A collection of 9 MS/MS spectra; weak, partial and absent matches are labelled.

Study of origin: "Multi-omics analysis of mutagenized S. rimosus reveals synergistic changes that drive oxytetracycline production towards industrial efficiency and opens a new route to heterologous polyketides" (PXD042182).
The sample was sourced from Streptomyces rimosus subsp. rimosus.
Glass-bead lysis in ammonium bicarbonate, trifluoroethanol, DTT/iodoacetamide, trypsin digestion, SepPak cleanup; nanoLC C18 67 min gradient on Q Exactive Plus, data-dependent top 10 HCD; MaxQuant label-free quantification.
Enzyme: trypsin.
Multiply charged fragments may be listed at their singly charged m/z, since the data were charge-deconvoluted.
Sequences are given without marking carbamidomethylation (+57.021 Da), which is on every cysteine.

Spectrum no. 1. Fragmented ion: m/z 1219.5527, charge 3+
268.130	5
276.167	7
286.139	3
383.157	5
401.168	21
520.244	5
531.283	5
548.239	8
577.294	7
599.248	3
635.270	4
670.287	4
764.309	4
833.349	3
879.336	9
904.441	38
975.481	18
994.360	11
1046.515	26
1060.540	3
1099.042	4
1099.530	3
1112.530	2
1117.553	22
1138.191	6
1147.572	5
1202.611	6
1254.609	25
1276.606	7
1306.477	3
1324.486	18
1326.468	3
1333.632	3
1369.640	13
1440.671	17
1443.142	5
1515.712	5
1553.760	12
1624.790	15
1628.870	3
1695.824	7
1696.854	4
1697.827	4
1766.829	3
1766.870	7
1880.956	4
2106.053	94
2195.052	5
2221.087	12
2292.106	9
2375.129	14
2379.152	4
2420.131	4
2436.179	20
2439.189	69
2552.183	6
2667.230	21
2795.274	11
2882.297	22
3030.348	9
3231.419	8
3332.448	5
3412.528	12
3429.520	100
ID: NIPTSDFSEDDGSADPELAAALADHAAAPTEATETR
Assignment confidence: 0.99
Peak assignments:
- 3429.520: y34
- 2106.053: y21
- 904.441: y8
- 1046.515: y10
- 1254.609: y12
- 1117.553: y11
- 2882.297: y29
- 401.168: int. PTSD
- 2436.179: y25
- 975.481: y9
- 1440.671: y14
- 1624.790: y16
- 1369.640: y13
- 3412.528: y34-17
- 1553.760: y15
- 2221.087: y22
- 2795.274: y28
- 2292.106: y23
- 3231.419: y32
- 548.239: int. PTSDF
- 276.167: y2
- 1695.824: y17
- 1766.870: y18
- 577.294: y5
- 3332.448: y33
- 268.130: int. PTS-18
- 635.270: int. PTSDFS
- 2379.152: y24
- 1099.530: y11-18
- 286.139: int. PTS
- 1333.632: y27^2+

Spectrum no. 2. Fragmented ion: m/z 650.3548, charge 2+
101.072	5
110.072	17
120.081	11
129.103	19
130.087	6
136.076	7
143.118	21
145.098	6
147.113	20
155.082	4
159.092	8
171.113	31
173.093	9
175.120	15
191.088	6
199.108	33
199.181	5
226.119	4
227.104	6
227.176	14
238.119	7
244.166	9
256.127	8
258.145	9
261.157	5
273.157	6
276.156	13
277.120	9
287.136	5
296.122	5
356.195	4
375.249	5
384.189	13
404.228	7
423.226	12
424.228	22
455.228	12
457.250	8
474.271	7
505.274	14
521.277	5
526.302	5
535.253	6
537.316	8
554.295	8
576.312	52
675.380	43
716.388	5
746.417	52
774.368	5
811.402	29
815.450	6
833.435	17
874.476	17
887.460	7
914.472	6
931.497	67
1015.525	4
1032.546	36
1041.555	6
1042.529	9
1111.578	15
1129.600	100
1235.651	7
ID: GLPTGQAVATTAGR
Assignment confidence: 0.99
Peak assignments:
- 1129.600: y12
- 931.497: y10
- 576.312: y6
- 746.417: y8
- 675.380: y7
- 1032.546: y11
- 199.108: int. PT
- 171.113: b2
- 143.118: a2
- 874.476: y9
- 175.120: y1
- 505.274: y5
- 384.189: int. PTGQ
- 455.228: int. PTGQA
- 173.093: int. AT
- 554.295: b6
- 457.250: y10-18^2+
- 256.127: int. PTG
- 404.228: y4
- 238.119: int. PTG-18
- 914.472: y10-17
- 145.098: int. AT-28
- 101.072: immonium Q
- 287.136: int. TGQ
- 526.302: a6
- 356.195: int. GQAV
- 155.082: int. AT-18
- 1015.525: y11-17

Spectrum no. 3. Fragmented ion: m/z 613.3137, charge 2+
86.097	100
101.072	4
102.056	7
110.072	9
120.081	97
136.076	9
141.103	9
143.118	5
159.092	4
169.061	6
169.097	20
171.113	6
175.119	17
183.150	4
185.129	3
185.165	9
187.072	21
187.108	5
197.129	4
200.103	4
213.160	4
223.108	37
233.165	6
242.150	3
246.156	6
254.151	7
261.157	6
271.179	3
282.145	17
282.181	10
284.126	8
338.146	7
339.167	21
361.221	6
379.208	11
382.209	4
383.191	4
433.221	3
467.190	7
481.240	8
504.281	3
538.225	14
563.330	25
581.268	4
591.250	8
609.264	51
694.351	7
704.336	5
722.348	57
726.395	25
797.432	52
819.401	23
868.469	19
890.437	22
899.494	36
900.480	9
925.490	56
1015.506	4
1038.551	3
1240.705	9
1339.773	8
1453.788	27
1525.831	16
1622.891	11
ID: EAHEAAIPALFG
Assignment confidence: 0.98
Peak assignments:
- 86.097: immonium L/I
- 120.081: immonium F
- 722.348: b7
- 609.264: b6
- 223.108: y2
- 819.401: b8
- 890.437: b9
- 169.097: int. PA
- 538.225: b5
- 282.181: int. AIP
- 141.103: int. PA-28
- 110.072: immonium H
- 591.250: b6-18
- 338.146: b3
- 467.190: b4
- 102.056: a1
- 694.351: a7
- 704.336: b7-18
- 581.268: a6
- 185.129: int. AI
- 504.281: y5

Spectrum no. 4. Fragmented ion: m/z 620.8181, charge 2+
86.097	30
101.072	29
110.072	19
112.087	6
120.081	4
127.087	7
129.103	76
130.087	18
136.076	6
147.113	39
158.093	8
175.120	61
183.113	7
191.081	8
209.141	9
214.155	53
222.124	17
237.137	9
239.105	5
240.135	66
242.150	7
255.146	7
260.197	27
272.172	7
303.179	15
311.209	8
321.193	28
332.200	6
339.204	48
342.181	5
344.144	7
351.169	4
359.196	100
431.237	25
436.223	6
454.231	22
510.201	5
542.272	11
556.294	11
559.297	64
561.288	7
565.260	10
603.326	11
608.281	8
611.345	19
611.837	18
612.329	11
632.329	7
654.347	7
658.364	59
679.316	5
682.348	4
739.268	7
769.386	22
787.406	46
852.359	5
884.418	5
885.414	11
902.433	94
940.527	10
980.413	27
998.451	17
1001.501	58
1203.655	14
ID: (pyro)-QKVDEVQQQR
Assignment confidence: 0.99
Peak assignments:
- 902.433: y7
- 240.135: b2
- 559.297: y4
- 175.120: y1
- 658.364: y5
- 1001.501: y8
- 339.204: b3
- 787.406: y6
- 101.072: immonium Q
- 321.193: b3-18
- 431.237: y3
- 454.231: b4
- 222.124: b2-18
- 303.179: y2
- 542.272: y4-17
- 885.414: y7-17
- 556.294: y9-18^2+
- 565.260: b5-18
- 311.209: a3
- 158.093: y1-17
- 654.347: a6
- 344.144: int. VDE
- 112.087: immonium R-17
- 436.223: b4-18
- 884.418: y7-18
- 682.348: b6

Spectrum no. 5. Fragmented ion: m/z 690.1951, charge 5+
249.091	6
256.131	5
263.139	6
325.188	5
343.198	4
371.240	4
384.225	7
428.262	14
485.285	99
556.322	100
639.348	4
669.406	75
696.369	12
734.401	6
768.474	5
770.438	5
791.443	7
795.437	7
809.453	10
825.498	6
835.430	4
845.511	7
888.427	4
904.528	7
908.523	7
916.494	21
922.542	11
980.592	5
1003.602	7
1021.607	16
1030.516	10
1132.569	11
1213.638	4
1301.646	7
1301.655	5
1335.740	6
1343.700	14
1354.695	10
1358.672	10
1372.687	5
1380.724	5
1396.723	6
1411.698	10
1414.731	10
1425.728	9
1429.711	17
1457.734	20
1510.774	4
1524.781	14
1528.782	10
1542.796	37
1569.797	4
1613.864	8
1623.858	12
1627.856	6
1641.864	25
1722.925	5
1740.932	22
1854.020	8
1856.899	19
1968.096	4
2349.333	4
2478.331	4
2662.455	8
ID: no confident match

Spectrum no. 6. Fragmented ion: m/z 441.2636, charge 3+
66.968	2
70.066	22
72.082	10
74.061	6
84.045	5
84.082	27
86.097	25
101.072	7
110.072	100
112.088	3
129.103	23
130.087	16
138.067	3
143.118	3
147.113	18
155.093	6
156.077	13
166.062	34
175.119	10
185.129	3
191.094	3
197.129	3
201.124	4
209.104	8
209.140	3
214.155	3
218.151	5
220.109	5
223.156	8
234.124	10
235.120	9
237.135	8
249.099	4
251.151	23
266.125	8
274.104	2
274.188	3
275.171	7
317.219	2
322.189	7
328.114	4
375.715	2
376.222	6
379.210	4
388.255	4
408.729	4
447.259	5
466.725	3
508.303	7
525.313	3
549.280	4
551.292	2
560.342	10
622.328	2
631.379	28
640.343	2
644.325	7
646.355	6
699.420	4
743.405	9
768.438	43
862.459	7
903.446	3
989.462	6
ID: not identified

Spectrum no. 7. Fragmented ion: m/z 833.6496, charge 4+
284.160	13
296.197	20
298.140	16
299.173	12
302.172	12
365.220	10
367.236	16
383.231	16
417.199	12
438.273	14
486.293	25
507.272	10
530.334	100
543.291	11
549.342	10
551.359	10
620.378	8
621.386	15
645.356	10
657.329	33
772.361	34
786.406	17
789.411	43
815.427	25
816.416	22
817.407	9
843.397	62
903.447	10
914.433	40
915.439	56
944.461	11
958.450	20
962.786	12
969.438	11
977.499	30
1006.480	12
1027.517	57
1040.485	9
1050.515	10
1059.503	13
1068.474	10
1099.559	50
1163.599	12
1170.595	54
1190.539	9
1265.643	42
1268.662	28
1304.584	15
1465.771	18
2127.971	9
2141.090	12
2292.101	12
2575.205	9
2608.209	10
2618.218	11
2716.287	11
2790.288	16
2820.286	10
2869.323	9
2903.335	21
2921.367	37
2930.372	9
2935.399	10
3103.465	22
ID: none found

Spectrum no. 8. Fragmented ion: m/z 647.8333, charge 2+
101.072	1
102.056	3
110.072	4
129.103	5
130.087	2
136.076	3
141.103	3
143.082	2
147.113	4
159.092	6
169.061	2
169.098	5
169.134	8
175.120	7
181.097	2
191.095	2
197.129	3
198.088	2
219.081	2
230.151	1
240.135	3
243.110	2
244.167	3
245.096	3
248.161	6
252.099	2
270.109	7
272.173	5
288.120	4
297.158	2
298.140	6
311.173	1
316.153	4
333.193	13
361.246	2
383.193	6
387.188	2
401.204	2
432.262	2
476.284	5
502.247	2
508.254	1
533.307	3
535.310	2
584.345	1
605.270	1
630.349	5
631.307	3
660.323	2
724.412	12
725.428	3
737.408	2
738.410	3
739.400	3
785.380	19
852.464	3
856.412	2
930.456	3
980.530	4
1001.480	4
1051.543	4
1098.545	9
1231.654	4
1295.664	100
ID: no reliable match

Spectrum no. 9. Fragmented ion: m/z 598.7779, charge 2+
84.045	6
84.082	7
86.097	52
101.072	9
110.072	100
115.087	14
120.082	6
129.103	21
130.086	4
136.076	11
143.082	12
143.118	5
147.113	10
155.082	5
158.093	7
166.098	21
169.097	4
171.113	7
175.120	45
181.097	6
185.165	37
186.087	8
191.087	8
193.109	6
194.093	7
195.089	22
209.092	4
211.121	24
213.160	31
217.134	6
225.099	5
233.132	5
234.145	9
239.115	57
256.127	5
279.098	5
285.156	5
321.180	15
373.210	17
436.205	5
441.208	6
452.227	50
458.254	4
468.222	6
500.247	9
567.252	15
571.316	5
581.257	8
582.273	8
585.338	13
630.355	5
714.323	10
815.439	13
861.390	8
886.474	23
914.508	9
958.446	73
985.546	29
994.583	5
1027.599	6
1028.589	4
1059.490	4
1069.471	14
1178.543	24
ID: no peptide assigned